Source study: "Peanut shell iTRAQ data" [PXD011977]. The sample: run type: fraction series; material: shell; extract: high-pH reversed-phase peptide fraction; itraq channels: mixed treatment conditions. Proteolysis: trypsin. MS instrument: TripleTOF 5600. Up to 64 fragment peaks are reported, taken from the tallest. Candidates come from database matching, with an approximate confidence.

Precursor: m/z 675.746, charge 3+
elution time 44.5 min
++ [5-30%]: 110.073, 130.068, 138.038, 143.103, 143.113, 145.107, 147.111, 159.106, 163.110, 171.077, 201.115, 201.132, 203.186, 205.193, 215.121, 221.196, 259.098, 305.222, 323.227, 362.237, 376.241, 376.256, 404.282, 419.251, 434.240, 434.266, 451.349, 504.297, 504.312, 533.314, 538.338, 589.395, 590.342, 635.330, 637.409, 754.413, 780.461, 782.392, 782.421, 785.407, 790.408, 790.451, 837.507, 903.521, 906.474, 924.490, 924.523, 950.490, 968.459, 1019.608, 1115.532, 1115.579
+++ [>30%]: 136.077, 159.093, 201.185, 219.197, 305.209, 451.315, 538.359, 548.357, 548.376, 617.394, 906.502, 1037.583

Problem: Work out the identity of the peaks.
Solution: 451.315: y1+ +K(itraq8), 548.376: y2+ +P, 376.256: b1+ +(itraq8)-A, 504.312: b3+ +AG, 617.394: b4+ +L, 780.461: b5+ +Y, 924.523: b7+ +GS, 1037.583: b8+ +L, 906.502: b7-H2O+, 1019.608: b8-H2O+, 136.077: Y immonium

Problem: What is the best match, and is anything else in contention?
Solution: {"(itraq8)-AAGLYGSLIVDLPK(itraq8)": 0.99}

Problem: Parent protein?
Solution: L-ascorbate oxidase (Ahy_A04g021603, A0A445DKZ4), residues 132 to 145.

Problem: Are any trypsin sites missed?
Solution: No, none.